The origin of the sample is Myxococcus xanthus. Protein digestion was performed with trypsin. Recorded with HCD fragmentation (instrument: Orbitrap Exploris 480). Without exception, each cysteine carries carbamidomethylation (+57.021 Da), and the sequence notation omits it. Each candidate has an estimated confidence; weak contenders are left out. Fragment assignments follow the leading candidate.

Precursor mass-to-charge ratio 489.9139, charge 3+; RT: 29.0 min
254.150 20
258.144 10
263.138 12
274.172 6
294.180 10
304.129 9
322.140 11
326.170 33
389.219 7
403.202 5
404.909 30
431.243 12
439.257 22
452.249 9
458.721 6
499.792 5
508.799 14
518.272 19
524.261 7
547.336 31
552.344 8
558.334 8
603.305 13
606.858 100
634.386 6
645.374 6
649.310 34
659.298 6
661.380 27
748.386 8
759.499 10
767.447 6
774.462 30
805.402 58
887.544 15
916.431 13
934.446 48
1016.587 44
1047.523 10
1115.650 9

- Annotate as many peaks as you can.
  b2 263.138
y2 294.180
internal YGT-18 304.129
internal YGT 322.140
y7^2+ 403.202
y3 431.243
y8-18^2+ 458.721
y4 518.272
y9^2+ 524.261
y11^2+ 603.305
y5 649.310
y6 748.386
y7 805.402
y8-18 916.431
y8 934.446
y9 1047.523

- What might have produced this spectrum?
  VYGTIEGVMSHFK (0.99)